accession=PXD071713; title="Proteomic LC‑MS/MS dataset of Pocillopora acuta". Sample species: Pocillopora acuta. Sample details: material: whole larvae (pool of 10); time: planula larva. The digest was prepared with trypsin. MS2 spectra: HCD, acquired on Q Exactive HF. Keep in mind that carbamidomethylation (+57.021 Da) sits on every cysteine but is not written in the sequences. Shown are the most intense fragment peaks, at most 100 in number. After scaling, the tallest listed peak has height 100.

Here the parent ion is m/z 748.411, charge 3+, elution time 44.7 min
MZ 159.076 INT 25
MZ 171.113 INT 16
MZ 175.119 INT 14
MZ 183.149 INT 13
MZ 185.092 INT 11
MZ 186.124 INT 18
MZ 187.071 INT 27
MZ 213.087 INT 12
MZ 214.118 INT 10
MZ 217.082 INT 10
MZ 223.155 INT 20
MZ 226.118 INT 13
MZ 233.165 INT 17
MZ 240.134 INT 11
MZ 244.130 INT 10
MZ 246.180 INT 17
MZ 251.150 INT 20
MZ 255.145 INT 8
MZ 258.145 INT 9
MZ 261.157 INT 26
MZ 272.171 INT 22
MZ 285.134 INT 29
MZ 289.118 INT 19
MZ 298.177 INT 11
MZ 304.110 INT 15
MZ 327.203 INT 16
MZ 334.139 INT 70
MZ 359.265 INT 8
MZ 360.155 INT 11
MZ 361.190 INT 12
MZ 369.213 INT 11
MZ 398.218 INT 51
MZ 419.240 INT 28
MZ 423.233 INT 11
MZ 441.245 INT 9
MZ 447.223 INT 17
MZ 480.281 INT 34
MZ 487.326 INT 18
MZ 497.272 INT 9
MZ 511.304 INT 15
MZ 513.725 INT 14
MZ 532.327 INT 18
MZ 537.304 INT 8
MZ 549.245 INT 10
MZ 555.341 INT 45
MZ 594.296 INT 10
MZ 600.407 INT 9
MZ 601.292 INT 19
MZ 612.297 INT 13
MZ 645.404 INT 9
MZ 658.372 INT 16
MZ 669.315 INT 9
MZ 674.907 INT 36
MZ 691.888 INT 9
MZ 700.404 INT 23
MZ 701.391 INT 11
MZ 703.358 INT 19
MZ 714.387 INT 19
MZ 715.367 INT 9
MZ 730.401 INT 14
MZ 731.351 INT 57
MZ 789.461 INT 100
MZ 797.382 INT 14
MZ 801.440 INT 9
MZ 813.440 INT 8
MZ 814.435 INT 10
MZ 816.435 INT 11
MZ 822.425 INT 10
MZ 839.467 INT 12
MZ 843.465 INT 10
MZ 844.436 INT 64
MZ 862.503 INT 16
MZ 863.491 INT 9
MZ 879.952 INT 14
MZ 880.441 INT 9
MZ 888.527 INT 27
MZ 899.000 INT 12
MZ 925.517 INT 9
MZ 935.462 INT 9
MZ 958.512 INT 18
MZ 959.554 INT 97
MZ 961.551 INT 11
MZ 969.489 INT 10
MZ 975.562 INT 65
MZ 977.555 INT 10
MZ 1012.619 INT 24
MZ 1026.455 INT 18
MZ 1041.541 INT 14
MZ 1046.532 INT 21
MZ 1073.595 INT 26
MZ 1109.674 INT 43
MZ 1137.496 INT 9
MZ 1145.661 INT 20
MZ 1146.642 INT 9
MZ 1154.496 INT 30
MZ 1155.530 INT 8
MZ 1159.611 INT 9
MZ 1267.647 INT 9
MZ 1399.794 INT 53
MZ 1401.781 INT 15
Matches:
1. DAFLFHIPTKNPDFLQIVK - very strong, 99%
Theoretical neutral mass: 2242.2150 Da
Bond coverage: 13 of 18
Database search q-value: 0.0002
Measured neutral mass: 2242.211 Da
Order taken from the database: D1-A2, P8-K10, D13-F14, V18-K19
Peak annotations: y2 at 246.18 | y3 at 359.27 | y4 at 487.33 | y5 at 600.41 | y7 at 862.50 | y8 at 959.55 | y8^2+ at 480.28 | y9 at 1073.60 | y9^2+ at 537.30 | y12 at 1399.79 | y12^2+ at 700.40 | y15^2+ at 899.00 | b2 at 187.07 | b3 at 334.14 | b4 at 447.22 | b5 at 594.30 | b6 at 731.35 | b7 at 844.44 | b14^2+ at 822.43 | y12-17^2+ at 691.89 | b11-17 at 1267.65 | a2 at 159.08 | a6 at 703.36 | a7 at 816.44 | internal PTK at 327.20 | internal PDF at 360.16 | internal LFH at 398.22 | internal PTKN at 441.25 | internal LFHI at 511.30 | internal PDFLQI at 714.39